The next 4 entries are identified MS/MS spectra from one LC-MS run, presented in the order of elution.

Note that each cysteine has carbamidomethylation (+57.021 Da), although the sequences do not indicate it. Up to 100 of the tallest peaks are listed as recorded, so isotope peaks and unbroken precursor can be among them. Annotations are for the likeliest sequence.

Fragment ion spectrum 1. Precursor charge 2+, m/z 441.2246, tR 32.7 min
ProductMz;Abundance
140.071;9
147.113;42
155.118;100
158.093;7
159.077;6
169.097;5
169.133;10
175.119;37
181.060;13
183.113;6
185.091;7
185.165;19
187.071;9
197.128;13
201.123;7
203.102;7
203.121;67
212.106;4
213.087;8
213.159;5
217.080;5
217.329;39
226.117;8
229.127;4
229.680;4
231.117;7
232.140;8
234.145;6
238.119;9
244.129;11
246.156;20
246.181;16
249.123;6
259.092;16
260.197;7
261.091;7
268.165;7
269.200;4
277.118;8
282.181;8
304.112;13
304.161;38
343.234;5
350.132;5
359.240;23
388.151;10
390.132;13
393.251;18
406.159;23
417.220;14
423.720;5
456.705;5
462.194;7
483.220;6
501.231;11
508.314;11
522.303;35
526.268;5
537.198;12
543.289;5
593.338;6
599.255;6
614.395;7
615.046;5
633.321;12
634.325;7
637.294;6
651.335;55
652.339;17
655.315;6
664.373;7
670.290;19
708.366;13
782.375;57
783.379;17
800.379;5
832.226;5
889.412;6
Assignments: 147.113 (y1), 246.181 (y2), 393.251 (y3), 651.335 (y5), 782.375 (y6), 231.117 (b2), 633.321 (y5-H2O), 203.121 (a2), 388.151 (int. EEF-H2O), 390.132 (int. MEE), 406.159 (int. EEF), 537.198 (int. MEEF), 634.325 (y5-H2O 13C), 652.339 (y5 13C), 783.379 (y6 13C)
Candidate sequences:
  VMEEFVK | secure

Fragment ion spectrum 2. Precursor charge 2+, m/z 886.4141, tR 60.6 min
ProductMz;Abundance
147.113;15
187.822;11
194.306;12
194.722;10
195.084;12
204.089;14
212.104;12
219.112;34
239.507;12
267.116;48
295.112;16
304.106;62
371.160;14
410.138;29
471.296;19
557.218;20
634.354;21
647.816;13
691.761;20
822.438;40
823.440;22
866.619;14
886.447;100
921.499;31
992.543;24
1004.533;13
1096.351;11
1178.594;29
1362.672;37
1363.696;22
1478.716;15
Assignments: 147.113 (y1), 822.438 (y7), 921.499 (y8), 992.543 (y9), 1178.594 (y11), 1362.672 (y13), 295.112 (b2), 410.138 (b3), 267.116 (a2), 823.440 (y7 13C)
Candidate sequences:
  YMDPSGEAVGETLQFK | probable

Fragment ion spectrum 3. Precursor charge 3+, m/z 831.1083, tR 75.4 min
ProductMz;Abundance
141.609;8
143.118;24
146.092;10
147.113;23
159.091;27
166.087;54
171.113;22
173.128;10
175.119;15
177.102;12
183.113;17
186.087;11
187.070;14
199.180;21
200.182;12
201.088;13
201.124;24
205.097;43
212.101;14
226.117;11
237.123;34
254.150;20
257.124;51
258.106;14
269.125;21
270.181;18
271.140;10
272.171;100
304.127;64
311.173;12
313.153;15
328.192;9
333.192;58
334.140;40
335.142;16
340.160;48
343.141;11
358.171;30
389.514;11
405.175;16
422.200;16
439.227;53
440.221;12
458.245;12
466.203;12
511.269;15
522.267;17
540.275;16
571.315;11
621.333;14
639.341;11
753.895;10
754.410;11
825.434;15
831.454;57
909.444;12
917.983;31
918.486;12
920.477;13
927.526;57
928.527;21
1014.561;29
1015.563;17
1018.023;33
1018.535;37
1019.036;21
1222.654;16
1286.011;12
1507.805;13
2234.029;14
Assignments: 147.113 (y1), 333.192 (y2), 927.526 (y8), 1014.561 (y9), 1222.654 (y11), 917.983 (y18++), 257.124 (b3), 358.171 (b4), 340.160 (b4-H2O), 439.227 (b5-H2O), 540.275 (b6-H2O), 639.341 (b7-H2O), 825.434 (parent-NH3+++), 186.087 (int. GAG), 271.140 (int. AAGA), 159.091 (imm(W)), 918.486 (y18++ 13C), 928.527 (y8 13C), 1015.563 (y9 13C)
Candidate sequences:
  AGQTVTVWAAGAGVAHSPPSTLVWK | probable

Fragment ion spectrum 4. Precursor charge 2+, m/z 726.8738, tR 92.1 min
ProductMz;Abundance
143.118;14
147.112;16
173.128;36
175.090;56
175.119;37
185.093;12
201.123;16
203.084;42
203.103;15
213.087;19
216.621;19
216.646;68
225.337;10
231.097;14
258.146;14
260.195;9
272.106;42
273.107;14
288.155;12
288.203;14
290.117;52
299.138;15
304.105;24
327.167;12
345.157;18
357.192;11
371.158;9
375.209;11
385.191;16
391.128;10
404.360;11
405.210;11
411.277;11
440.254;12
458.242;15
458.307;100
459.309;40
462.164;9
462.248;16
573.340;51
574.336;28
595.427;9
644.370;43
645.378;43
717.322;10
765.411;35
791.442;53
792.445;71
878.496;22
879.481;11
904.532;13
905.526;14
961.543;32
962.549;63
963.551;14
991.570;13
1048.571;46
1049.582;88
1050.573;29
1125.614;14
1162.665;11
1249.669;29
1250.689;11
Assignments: 147.112 (y1), 260.195 (y2), 765.411 (y7), 878.496 (y8), 991.570 (y9), 231.097 (b2), 391.128 (b3), 462.164 (b4), 213.087 (b2-H2O), 203.103 (a2)
Candidate sequences:
  TECALLGFVSDLK | probable

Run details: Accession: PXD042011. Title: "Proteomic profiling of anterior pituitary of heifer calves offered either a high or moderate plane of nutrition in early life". Organism of origin: Bos taurus. Frozen pituitary tissue was bead-homogenised and the protein extracted, then digested with the PreOmics iST kit. Label-free LC-MS/MS used an M-Class UPLC coupled to a Q Exactive HF-X in random order. Proteins were quantified with MaxQuant. The sample: material: anterior pituitary; time: 21 weeks of age. enzyme=trypsin. Acquired with HCD fragmentation.